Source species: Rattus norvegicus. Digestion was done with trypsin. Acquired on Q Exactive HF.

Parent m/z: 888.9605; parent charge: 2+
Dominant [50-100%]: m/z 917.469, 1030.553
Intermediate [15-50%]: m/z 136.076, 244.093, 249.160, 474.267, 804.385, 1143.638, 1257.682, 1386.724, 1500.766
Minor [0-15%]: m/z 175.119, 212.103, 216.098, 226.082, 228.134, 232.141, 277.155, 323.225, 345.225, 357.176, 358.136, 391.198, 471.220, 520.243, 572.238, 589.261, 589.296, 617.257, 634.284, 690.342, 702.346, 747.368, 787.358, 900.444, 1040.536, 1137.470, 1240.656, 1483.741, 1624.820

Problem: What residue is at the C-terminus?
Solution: Arginine (R).

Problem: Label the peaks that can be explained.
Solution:
* 917.469 = y8
* 1030.553 = y9
* 804.385 = y7
* 136.076 = immonium Y
* 1257.682 = y11
* 249.160 = a2
* 1143.638 = y10
* 1500.766 = y13
* 474.267 = y4
* 244.093 = internal NE
* 1386.724 = y12
* 358.136 = internal NEN
* 471.220 = internal INEN
* 277.155 = b2
* 690.342 = y6
* 391.198 = b3
* 345.225 = y3
* 1483.741 = y13-17
* 747.368 = b6
* 175.119 = y1
* 787.358 = y7-17
* 520.243 = b4
* 617.257 = b5-17
* 900.444 = y8-17
* 357.176 = internal INE
* 228.134 = internal IN
* 226.082 = internal NE-18
* 216.098 = internal NT
* 589.296 = y5
* 1240.656 = y11-17
* 232.141 = y2
* 634.284 = b5

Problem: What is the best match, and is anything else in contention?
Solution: YINENLIINTDELGR (99%)

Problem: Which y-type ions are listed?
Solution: y1, y2, y3, y4, y5, y6, y7, y8, y9, y10, y11, y12 and y13.

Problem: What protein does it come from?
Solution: T-complex protein 1 subunit alpha (Tcp1, P28480), residues 131 to 145 (not unique: other genes encoding it, 1).